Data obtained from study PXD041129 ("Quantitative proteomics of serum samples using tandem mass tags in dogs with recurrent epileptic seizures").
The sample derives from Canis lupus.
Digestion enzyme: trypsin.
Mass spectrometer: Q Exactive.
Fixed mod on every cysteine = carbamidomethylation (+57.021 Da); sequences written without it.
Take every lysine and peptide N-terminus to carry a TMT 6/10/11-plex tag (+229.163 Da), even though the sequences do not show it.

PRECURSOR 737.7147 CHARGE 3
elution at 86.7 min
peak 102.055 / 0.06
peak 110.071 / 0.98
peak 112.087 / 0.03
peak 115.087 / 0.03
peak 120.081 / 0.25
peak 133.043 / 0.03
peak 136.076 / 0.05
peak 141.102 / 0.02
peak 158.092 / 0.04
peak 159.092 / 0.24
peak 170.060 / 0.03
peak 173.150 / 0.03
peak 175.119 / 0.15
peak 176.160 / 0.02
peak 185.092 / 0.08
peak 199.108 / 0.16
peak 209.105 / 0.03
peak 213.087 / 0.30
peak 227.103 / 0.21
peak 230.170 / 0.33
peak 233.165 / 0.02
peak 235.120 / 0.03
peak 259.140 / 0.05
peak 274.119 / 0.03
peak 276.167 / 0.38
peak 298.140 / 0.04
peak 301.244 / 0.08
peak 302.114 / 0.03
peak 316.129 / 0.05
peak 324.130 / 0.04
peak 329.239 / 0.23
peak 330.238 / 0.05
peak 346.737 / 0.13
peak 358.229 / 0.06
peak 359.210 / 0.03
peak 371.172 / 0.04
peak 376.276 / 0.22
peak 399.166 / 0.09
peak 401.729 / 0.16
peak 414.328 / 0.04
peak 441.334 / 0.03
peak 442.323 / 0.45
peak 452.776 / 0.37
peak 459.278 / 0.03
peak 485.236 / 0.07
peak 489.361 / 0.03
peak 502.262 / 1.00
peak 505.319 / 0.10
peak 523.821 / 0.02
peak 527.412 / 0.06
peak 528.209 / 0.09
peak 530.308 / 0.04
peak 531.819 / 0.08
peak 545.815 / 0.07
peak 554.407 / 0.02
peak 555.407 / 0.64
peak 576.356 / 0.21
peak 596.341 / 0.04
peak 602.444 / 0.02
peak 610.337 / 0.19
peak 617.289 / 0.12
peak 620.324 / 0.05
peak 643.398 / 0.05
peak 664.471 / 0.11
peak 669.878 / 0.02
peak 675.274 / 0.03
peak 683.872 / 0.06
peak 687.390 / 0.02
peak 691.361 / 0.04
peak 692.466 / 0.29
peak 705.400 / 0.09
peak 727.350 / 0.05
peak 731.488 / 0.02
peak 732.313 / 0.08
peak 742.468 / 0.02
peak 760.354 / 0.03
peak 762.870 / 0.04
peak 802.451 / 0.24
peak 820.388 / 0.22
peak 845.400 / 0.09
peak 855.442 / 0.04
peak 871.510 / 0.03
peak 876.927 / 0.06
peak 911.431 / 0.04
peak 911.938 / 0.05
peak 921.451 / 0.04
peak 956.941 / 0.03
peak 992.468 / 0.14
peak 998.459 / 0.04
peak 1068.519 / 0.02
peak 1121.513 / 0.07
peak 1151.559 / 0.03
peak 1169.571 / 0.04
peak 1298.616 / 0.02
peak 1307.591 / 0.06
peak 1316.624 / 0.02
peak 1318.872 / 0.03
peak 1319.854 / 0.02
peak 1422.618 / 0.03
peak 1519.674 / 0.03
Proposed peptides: {"VIIHPDWEFLDDPETR": "high"}
Formula: C99[13C]4H152N23[15N]O30; Calculated mass: 2210.1211 Da; Error: +0.5 ppm; Intensity explained: 74%; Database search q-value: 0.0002; Neutral mass: 2210.122 Da; Residues the ladder does not order: P13-E14
Interpreted peaks: imm. E 102.055, imm. H 110.071, imm. R-17 112.087, imm. F 120.081, y1-17 158.092, imm. W 159.092, y1 175.119, int. PD-28 185.092, int. PE-28 199.108, int. PD 213.087, int. PE 227.103, cleaved tag 230.170, int. HP 235.120, y2-17 259.140, int. DW-28 274.119, y2 276.167, a1 301.244, int. DW 302.114, int. WE 316.129, b1 329.239, b4^2+ 346.737, int. PDW 399.166, a2 414.328, b2 442.323, b6^2+ 452.776, y4-17 485.236, y4 502.262, a3 527.412, int. PDWE 528.209, b7^2+ 545.815, b3 555.407, b8^2+ 610.337, y5 617.289, a4 664.471, int. PDWEF 675.274, b9^2+ 683.872, b4 692.466, y6 732.313, y7 845.400, b12^2+ 855.442, y8 992.468, y9 1121.513, y10 1307.591, y11 1422.618, y12 1519.674
Likely also present: QTALVELLK [z=2] - y1 376.276, b2 459.278, y2 489.361, y3 602.444, b4 643.398, y4 731.488, b5 742.468, b6 871.510